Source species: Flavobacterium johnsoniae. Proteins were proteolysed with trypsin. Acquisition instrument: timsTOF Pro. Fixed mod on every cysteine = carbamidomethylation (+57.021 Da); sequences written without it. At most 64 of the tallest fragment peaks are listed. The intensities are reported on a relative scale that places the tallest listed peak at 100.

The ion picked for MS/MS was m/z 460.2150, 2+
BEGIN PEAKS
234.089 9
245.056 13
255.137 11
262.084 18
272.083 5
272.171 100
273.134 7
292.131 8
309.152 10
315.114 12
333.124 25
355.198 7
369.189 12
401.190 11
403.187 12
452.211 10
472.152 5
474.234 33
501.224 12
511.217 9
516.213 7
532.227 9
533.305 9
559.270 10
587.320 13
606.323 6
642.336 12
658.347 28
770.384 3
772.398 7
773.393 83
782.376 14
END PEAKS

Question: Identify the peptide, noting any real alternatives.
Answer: {"M[Oxidation]NALSDPR": "highly likely, 90%"}

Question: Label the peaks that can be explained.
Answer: 234.089: a2, 245.056: b2-NH3, 262.084: b2, 272.171: y2, 315.114: b3-H2O, 333.124: b3, 369.189: y3-H2O, 474.234: y4, 516.213: b5-NH3, 587.320: y5, 658.347: y6, 772.398: y7

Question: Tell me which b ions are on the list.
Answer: b2 and b3.

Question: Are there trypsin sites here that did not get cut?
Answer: None.

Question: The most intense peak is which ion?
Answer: m/z 272.171 corresponds to y2, i.e. the last 2 residues (PR), charge 1+.